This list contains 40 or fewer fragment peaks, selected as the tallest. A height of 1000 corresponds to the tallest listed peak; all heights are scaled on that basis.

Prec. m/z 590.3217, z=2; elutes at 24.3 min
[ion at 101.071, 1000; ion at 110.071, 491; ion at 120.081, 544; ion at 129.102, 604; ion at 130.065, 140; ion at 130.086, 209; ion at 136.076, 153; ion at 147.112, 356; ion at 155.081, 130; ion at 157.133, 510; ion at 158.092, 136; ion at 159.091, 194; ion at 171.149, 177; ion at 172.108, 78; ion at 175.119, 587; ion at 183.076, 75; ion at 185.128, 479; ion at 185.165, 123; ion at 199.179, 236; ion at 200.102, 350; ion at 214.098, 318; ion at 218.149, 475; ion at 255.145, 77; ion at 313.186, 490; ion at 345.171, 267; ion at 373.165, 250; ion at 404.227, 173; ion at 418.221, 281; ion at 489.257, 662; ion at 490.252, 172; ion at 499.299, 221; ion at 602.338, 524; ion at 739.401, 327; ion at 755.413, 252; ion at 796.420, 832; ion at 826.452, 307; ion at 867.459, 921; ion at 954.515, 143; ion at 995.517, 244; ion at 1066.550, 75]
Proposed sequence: LAQAGHLAGWR
Probability: 0.99
Mods: none
Elemental formula: C53H82N18O13
Share of listed intensity explained: 60%
Backbone bonds with an ion: 9 of 10
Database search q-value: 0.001
From protein: Uncharacterized protein (PCOR1329_LOCUS60549, A0ABN9VRD3)
Residues: 474-484
Neutral mass: 1178.629 Da
Ion assignments:
- 101.071: Q immonium
- 110.071: H immonium
- 157.133: a2
- 158.092: y1-NH3
- 159.091: W immonium
- 172.108: internal-AQ-CO
- 175.119: y1
- 185.128: b2
- 200.102: internal-AQ
- 313.186: b3
- 418.221: y3
- 489.257: y4
- 602.338: y5
- 739.401: y6
- 796.420: y7
- 867.459: y8
- 995.517: y9
- 1066.550: y10

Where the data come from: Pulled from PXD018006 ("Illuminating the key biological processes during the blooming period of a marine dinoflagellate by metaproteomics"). The sample material stems from Prorocentrum donghaiense. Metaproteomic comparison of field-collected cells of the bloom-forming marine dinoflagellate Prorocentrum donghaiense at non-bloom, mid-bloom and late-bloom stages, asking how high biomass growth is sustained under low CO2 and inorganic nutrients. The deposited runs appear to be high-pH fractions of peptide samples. The sample: material: cells (field phytoplankton); setting: coastal sea, dinoflagellate bloom area; extract: tryptic peptides, high-pH reversed-phase fraction. The enzyme used for digestion was trypsin. Spectra were acquired by HCD fragmentation; the instrument was Q Exactive HF.